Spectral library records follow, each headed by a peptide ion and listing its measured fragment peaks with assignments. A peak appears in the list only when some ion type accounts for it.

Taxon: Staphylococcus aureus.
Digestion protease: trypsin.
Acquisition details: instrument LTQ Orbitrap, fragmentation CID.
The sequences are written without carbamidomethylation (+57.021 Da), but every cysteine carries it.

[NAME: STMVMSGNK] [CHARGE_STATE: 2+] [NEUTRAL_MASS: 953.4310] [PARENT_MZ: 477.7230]
mass/charge           I         ion
    468.719         100 precursor-H2O^2
    766.360          57          y7
    536.251          37          y5
    635.320          35          y6
    419.197          23          b4
    383.684          20        y7^2
    405.210          17          y4
    550.238          15          b5
    302.118          12      b3-H2O
    519.224           9      y5-NH3
    189.087           8          b2
    388.184           7      y4-NH3
    637.269           7          b6
    320.128           6          b3
    318.178           6          y3
//
Probability correct: 99%

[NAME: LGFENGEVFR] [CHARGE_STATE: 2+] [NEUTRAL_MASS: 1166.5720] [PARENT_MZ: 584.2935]
mass/charge           I         ion
    721.363         100          y6
    499.241          74        y8^2
    575.784          69 precursor-NH3^2
    850.405          65          y7
    607.320          55          y5
    575.290          44 precursor-H2O^2
    421.256          39          y3
    322.188          38          y2
    447.224          23          b4
   1054.494          23          y9
    730.306          22      b7-NH3
    550.299          20          y4
    997.473          15          y8
    277.119          14 internal-FE
    601.262          14      b6-NH3
    846.400          13          b8
    829.375          13      b8-NH3
    561.267          12          b5
    490.730          11    y8-NH3^2
    318.181          10          b3
    544.240          10      b5-NH3
    993.467          10          b9
    527.752           7        y9^2
//
Probability correct: 99%

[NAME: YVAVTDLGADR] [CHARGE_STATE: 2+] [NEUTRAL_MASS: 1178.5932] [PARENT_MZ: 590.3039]
mass/charge           I         ion
    917.469         100          y9
    747.364          60          y7
    235.144          26          a2
    263.140          23          b2
    646.314          21          y6
    846.434          20          y8
    433.245          17          b4
    581.795          17 precursor-NH3^2
    418.206          14          y4
    334.177          14          b3
    581.299          14 precursor-H2O^2
    649.317           9          b6
    361.184           8          y3
//
Probability correct: 99%

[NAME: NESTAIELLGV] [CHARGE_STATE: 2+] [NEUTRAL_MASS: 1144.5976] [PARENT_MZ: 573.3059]
mass/charge           I         ion
    530.318         100          y5
    616.294          89          b6
    971.505          19          b9
    564.797          19 precursor-NH3^2
    564.299          15 precursor-H2O^2
    745.337          10          b7
    401.276           8          y4
    858.420           7          b8
    598.284           6      b6-H2O
    599.269           6      b6-NH3
    643.402           5          y6
   1028.525           4         b10
    288.191           4          y3
    503.209           3          b5
    175.108           2          y2
    954.484           2      b9-NH3
    841.394           2      b8-NH3
    728.310           2      b7-NH3
//
Probability correct: 99%

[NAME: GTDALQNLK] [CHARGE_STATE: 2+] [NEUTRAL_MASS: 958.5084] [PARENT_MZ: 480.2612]
mass/charge           I         ion
    471.256         100 precursor-H2O^2
    502.299          44          y4
    615.383          42          y5
    801.447          36          y7
    458.225          25          b5
    345.141          20          b4
    686.420          19          y6
    374.240          18          y3
    401.227          13        y7^2
    682.312          11      b7-H2O
    586.283          11          b6
    440.214           9      b5-H2O
    796.384           7      b8-NH3
    317.146           6          a4
    274.104           6          b3
    256.093           6      b3-H2O
    813.409           6          b8
    159.076           4          b2
    260.197           4          y2
//
Probability correct: 99%